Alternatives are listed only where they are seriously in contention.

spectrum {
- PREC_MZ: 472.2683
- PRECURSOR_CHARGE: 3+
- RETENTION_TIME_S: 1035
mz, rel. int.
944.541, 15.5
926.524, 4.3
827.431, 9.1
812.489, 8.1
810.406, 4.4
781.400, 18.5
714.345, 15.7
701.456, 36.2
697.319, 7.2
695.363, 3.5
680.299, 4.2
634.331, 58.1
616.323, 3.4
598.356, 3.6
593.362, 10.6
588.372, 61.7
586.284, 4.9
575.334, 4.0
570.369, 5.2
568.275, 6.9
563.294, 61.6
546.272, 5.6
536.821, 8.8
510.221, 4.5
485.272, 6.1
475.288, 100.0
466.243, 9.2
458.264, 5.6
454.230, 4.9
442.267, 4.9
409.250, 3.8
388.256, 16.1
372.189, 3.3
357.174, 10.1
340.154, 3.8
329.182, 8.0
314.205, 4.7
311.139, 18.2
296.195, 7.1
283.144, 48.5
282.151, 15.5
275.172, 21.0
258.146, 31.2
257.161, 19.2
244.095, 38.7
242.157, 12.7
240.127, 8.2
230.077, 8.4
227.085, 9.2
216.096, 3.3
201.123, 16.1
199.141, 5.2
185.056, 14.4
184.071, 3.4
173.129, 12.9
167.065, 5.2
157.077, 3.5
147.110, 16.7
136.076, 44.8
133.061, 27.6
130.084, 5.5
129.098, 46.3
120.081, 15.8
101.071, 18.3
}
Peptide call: NN[Deamidated]LKDQLISLQK
Confidence: more likely than not, 80%
Close rivals: N[Deamidated]NLKDQLISLQK [less likely, 20%]
Same sequence; the site is what is uncertain.
Measured neutral mass: 1413.783 Da
Matched peaks (best match): 275.17: y2 +QK, 388.26: y3 +L, 475.29: y4 +S, 588.37: y5 +I, 701.46: y6 +L, 944.54: y8 +DQ, 536.82: y9++ +K, 593.36: y10++ +L, 230.08: b2 +NN[Deamidated], 586.28: b5 +LKD, 714.35: b6 +Q, 827.43: b7 +L, 130.08: y1-NH3, 257.16: y2-H2O, 258.15: y2-NH3, 458.26: y4-NH3, 812.49: y7-NH3, 926.52: y8-H2O, 454.23: b4-NH3, 568.28: b5-H2O, 697.32: b6-NH3, 810.41: b7-NH3, 296.20: internal LIS-H2O, 314.21: internal LIS, 329.18: internal SLQ, 357.17: internal DQL, 372.19: internal KDQ, 442.27: internal QLIS, 485.27: internal LKDQ, 101.07: imm(Q)

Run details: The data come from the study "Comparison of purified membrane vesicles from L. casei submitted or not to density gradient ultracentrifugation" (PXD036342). Origin (species): Lacticaseibacillus casei BL23. Sample conditions: strain: BL23; genome: NC_010999; material: membrane vesicles from culture supernatant; medium: MRS; time: 24 h growth; extract: vesicles by ultracentrifugation only; fraction: intense gel band 1. Digestion of the proteins employed trypsin. Mass spectrometer: Orbitrap Exploris 480.